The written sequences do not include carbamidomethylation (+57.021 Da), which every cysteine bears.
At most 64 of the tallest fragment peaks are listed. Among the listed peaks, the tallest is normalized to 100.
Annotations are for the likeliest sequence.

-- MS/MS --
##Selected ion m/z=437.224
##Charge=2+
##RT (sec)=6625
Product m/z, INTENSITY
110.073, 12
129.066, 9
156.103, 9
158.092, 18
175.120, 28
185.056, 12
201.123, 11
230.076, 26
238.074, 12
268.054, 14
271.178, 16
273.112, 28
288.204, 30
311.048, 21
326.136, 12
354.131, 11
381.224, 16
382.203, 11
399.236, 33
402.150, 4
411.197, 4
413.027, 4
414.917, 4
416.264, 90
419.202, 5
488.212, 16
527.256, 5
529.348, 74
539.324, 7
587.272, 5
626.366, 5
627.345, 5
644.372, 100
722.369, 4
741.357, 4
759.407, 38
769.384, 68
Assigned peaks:
y1 +R: 175.120
y2 +L: 288.204
y3 +Q: 416.264
y4 +I: 529.348
y5 +D: 644.372
y6 +D: 759.407
b2 +ND: 230.076
y1-NH3: 158.092
y2-NH3: 271.178
y3-NH3: 399.236
y5-H2O: 626.366
y5-NH3: 627.345
Possible identities: {"NDDIQLR": "near certain"}
Formula: C35H60N12O14
Explained intensity: 60%
Neutral mass: 872.433 Da

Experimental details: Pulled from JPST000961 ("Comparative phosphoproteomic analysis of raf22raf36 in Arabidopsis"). Biological source: Arabidopsis thaliana. Protein digestion was performed with trypsin. The measurements were made on TripleTOF 5600.